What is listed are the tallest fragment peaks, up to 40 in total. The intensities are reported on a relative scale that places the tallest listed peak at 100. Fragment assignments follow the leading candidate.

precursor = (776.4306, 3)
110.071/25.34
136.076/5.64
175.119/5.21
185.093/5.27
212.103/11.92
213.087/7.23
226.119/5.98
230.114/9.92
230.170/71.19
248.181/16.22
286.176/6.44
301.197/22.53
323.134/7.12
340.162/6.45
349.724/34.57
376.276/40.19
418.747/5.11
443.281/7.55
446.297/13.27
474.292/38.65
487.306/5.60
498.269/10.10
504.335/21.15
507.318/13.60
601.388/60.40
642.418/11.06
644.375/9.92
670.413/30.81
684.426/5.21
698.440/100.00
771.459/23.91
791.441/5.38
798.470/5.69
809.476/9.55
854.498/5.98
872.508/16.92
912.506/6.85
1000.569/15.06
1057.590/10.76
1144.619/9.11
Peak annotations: 376.276 [y1]; 504.335 [y2]; 601.388 [y3]; 301.197 [y3++]; 698.440 [y4]; 349.724 [y4++]; 474.292 [b2]; 670.413 [b4]; 771.459 [b5]; 872.508 [b6]; 1000.569 [b7]; 1057.590 [b8]; 1144.619 [b9]; 487.306 [y2-NH3]; 809.476 [y5-NH3]; 854.498 [b6-H2O]; 446.297 [a2]; 642.418 [a4]; 212.103 [TQ-H2O internal]; 226.119 [QP internal]; 230.114 [TQ internal]; 230.170 [whole tag]
Best hit: [TMT6plex]-PFPVTTQGSQQTQPPQK[TMT6plex] [very high]
Chemical formula: C98[13C]8H169N25[15N]2O31 | Monoisotopic mass: 2326.2687 Da | Error: +0.5 ppm | Intensity explained: 79% | Bonds covered: 11 of 16 | Source protein: Poly(A) polymerase alpha (PAPOLA, P51003) | Location: 2-18 | Neutral mass: 2326.270 Da | Residues the ladder does not order: P1-F2, P3-V4, Q10-Q13

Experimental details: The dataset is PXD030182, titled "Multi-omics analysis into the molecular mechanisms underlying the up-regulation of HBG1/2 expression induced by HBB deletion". The sample was obtained from Homo sapiens. Proteolysis was carried out with trypsin. Measured on LTQ Orbitrap (HCD).